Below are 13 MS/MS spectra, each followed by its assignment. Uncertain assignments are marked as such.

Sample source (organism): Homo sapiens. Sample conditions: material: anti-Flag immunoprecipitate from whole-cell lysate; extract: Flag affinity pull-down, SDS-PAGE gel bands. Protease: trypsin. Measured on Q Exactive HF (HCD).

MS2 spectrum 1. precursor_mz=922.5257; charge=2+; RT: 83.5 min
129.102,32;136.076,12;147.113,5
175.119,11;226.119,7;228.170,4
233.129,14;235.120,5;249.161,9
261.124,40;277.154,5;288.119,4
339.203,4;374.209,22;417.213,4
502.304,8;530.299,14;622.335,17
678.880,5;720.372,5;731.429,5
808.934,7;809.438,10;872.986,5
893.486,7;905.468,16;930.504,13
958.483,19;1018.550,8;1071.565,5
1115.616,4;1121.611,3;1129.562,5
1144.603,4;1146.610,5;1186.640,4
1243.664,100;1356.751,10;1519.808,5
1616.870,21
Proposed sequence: VKPYLPQIC[Propionamide]GTVLWR, probability 90%
Peak annotations: 136.076 = immonium Y, 175.119 = y1, 226.119 = internal PQ, 228.170 = b2, 233.129 = internal PY-CO, 249.161 = internal YL-CO, 261.124 = internal PY, 277.154 = internal YL, 339.203 = internal LPQ, 374.209 = internal PYL, 502.304 = internal KPYL, 622.335 = y10++, 678.880 = y11++, 731.429 = y6, 808.934 = y13++, 809.438 = y13++ isotope, 872.986 = y14++, 905.468 = y7, 1018.550 = y8, 1146.610 = y9, 1243.664 = y10, 1356.751 = y11, 1519.808 = y12, 1616.870 = y13

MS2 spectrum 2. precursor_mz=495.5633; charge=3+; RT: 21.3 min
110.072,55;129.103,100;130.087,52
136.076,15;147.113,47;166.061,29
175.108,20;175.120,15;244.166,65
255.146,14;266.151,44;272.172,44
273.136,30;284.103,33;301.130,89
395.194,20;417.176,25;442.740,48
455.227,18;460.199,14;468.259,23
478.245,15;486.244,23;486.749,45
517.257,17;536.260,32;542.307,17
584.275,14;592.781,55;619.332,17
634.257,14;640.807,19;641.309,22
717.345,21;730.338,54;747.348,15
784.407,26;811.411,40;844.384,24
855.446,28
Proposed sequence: YHPDKNPNEGE[Carbamidomethyl]K, probability 20% or YHPDKNPNE[Carbamidomethyl]GEK, probability 20%
Same sequence; the site is what is uncertain.
Peak annotations (first sequence): 110.072 = immonium H, 129.103 = y1-H2O, 130.087 = y1-NH3, 136.076 = immonium Y, 147.113 = y1, 273.136 = a2, 301.130 = b2, 455.227 = internal PDKN, 478.245 = internal HPDK, 592.781 = y10++, 641.309 = b5, 730.338 = y6, 844.384 = y7

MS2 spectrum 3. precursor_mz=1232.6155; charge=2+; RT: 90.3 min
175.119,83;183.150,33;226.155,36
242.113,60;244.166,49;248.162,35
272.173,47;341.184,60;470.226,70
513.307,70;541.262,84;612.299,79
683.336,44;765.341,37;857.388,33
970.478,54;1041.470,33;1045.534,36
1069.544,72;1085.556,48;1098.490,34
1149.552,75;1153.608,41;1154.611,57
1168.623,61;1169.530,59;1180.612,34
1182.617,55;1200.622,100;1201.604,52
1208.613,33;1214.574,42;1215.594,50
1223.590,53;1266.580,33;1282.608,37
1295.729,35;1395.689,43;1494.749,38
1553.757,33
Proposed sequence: no confident match

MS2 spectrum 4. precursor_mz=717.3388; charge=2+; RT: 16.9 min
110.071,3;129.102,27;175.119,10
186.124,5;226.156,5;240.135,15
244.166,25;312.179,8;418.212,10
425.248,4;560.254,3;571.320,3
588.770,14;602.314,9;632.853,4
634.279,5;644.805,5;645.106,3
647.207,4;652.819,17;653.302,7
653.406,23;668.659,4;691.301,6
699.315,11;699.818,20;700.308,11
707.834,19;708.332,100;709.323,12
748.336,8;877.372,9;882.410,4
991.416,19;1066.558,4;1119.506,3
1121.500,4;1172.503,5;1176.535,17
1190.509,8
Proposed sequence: EKGKNENSEC[Propionamide]PK, probability 90%
Peak annotations: 129.102 = y1-H2O, 186.124 = internal KG, 226.156 = y2-H2O, 240.135 = b2-H2O, 244.166 = y2, 418.212 = y3, 425.248 = b4-H2O, 560.254 = y9++, 588.770 = y10++, 634.279 = y5, 652.819 = y11++, 708.332 = parent-H2O++, 748.336 = y6, 877.372 = y7, 991.416 = y8, 1119.506 = y9, 1172.503 = b10-H2O, 1176.535 = y10, 1190.509 = b10

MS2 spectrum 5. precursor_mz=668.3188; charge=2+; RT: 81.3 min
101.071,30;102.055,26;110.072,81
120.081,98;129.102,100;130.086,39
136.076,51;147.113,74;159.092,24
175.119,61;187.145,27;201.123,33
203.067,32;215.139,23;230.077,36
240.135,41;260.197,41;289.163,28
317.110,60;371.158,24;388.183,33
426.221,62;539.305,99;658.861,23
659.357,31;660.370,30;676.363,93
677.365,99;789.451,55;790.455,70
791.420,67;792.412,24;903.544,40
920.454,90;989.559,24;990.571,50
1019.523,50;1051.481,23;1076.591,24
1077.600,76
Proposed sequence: SN[Deamidated]NVEMDWVLK, probability 98%
Peak annotations: 102.055 = immonium E, 129.102 = y1-H2O, 130.086 = y1-NH3, 147.113 = y1, 159.092 = immonium W, 203.067 = b2, 260.197 = y2, 317.110 = b3, 660.370 = y5, 791.420 = y6, 920.454 = y7, 1019.523 = y8

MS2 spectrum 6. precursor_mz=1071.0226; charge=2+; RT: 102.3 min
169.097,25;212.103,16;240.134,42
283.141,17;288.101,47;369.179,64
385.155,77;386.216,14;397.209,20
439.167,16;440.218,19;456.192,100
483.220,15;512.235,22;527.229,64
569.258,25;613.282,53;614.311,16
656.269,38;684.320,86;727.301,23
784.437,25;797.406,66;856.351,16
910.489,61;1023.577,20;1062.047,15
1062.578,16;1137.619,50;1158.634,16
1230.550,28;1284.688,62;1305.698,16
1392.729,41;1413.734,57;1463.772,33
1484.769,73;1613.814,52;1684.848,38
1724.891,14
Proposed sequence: E[Methyl]C[Carbamidomethyl]INFASFNFLGLLDNPR, probability 35%
Peak annotations: 386.216 = y3, 784.437 = y7, 797.406 = y14-NH3++, 910.489 = y16-H2O++, 1062.047 = parent-H2O++, 1158.634 = y10, 1305.698 = y11, 1392.729 = y12, 1463.772 = y13, 1724.891 = y15

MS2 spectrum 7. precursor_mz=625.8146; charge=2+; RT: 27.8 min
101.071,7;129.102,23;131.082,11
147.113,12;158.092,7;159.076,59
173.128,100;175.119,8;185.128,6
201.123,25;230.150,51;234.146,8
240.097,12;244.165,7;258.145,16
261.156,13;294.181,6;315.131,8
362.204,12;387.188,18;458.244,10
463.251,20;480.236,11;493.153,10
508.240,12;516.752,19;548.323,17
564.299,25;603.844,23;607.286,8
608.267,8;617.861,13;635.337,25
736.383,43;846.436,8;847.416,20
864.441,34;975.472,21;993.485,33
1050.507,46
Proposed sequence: [Carbamidomethyl]-TVEQTATTTNK, probability 85%
Peak annotations: 101.071 = immonium Q, 129.102 = y1-H2O, 131.082 = a1, 147.113 = y1, 159.076 = b1, 230.150 = a2, 258.145 = b2, 261.156 = y2, 362.204 = y3, 387.188 = b3, 463.251 = y4, 564.299 = y5, 635.337 = y6, 736.383 = y7, 846.436 = y8-H2O, 847.416 = y8-NH3, 864.441 = y8, 975.472 = y9-H2O, 993.485 = y9

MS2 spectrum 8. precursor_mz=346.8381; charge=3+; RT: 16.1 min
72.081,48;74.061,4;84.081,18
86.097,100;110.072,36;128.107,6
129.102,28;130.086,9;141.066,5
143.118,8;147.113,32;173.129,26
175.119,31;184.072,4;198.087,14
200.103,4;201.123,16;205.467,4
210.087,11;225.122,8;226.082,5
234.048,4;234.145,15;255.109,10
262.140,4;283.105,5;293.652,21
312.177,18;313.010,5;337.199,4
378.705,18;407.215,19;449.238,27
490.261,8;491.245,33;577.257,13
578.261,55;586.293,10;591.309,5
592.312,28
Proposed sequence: GN[Ammonia-loss]AGGLHHHR, probability 70%
Peak annotations: 86.097 = immonium L/I, 110.072 = immonium H, 175.119 = y1, 198.087 = a3, 225.122 = y3++, 226.082 = b3, 255.109 = a4, 283.105 = b4, 293.652 = y4++, 312.177 = y2, 378.705 = y6++, 407.215 = y7++, 449.238 = y3, 491.245 = y9++, 586.293 = y4

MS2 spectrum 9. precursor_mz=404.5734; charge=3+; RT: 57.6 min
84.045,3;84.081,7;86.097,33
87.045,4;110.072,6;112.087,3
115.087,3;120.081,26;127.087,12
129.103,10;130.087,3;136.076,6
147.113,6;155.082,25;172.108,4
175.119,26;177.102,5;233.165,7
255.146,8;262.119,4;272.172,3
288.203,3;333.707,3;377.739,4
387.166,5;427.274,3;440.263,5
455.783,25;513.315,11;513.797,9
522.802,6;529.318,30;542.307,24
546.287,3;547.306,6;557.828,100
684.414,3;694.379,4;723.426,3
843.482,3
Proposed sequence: KLC[Propionamide]RPLPWK, probability 45%
Peak annotations: 84.081 = immonium K-NH3, 86.097 = immonium L/I, 112.087 = immonium R-NH3, 129.103 = y1-H2O, 130.087 = y1-NH3, 147.113 = y1, 272.172 = y4++, 440.263 = b7++, 542.307 = y8++

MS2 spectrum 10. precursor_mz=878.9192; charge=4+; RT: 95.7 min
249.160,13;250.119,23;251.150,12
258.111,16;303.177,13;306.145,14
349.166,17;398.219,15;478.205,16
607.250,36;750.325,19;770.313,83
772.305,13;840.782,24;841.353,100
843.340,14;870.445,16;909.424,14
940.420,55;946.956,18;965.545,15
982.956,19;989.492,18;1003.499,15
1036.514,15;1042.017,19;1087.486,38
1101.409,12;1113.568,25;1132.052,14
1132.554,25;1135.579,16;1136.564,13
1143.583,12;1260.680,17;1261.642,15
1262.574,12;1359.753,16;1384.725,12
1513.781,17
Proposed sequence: LYSEEQPQEAVPHLEAALQEYFVAYEEC[Carbamidomethyl]R[Methyl], probability 25% or LYSEEQPQEAVPHLEAALQEYFVAYEE[Methyl]C[Carbamidomethyl]R, probability 15%
Same sequence; the site is what is uncertain.
Peak annotations (first sequence): 249.160 = a2, 251.150 = internal HL, 258.111 = internal EQ, 349.166 = y2, 478.205 = y3, 607.250 = y4, 750.325 = b6, 770.313 = y5, 841.353 = y6, 940.420 = y7, 946.956 = b17++, 1003.499 = b18++, 1087.486 = y8, 1132.052 = b20++, 1132.554 = b20++ isotope

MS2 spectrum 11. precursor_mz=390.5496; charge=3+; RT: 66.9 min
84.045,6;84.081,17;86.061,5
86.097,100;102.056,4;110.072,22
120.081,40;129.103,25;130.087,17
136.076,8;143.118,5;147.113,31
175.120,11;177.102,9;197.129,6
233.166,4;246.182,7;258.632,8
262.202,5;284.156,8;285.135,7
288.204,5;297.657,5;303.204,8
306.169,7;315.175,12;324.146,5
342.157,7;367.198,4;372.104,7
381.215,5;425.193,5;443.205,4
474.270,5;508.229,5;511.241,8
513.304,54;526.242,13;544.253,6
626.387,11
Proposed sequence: GFHTTID[Dehydrated]IGVK, probability 85%
Peak annotations: 84.081 = immonium K-NH3, 86.097 = immonium L/I, 110.072 = immonium H, 120.081 = immonium F, 129.103 = y1-H2O, 130.087 = y1-NH3, 147.113 = y1, 177.102 = a2, 246.182 = y2, 285.135 = internal FH, 303.204 = y3, 324.146 = b3-H2O, 342.157 = b3, 367.198 = internal D[Dehydrated]IGV, 381.215 = internal ID[Dehydrated]IG, 425.193 = b4-H2O, 443.205 = b4, 474.270 = y9-H2O++, 513.304 = y5, 526.242 = b5-H2O, 544.253 = b5, 626.387 = y6

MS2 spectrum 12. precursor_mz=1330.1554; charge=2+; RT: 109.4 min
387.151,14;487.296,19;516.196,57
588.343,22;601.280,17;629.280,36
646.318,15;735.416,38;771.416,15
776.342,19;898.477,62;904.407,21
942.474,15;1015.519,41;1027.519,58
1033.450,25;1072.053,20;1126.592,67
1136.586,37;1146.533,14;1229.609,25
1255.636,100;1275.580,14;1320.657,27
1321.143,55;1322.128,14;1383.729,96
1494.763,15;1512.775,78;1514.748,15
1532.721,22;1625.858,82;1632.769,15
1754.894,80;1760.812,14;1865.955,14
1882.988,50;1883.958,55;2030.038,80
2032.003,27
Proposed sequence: AEADEIFQELEKEVEYFTGALAR isolated at M+1, probability 99%
Peak annotations: 387.151 = b4, 487.296 = y5, 516.196 = b5, 588.343 = y6, 601.280 = a6, 629.280 = b6, 735.416 = y7, 776.342 = b7, 898.477 = y8, 904.407 = b8, 1015.519 = y17++, 1027.519 = y9, 1033.450 = b9, 1072.053 = y18++, 1126.592 = y10, 1136.586 = y19++, 1146.533 = b10, 1229.609 = y21++, 1255.636 = y11, 1275.580 = b11, 1320.657 = parent-H2O++, 1321.143 = parent-NH3++, 1383.729 = y12, 1494.763 = y13-H2O, 1512.775 = y13, 1532.721 = b13, 1625.858 = y14, 1754.894 = y15, 1760.812 = b15, 1865.955 = y16-NH3, 1882.988 = y16, 2030.038 = y17

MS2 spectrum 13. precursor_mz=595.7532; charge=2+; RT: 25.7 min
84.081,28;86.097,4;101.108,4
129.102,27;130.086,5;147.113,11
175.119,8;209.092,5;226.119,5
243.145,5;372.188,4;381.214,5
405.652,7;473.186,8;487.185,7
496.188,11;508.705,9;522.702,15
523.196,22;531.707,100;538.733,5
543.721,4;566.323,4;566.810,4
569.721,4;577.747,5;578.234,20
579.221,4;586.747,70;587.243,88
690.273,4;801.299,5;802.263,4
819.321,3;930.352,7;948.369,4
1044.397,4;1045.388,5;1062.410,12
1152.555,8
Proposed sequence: NKEEAAEYAK with a calcium ion in place of two protons (+37.947 Da) (unlocalised), probability 90%
Peak annotations: 84.081 = immonium K-NH3, 101.108 = immonium K, 129.102 = y1-H2O, 130.086 = y1-NH3, 147.113 = y1, 226.119 = b2-NH3, 243.145 = b2, 372.188 = b3, 381.214 = y3, 405.652 = b7++, 487.185 = b8++, 522.702 = b9++, 538.733 = y9++, 586.747 = parent-H2O++, 587.243 = parent-NH3++, 690.273 = y6, 819.321 = y7, 930.352 = y8-H2O, 948.369 = y8, 1044.397 = b9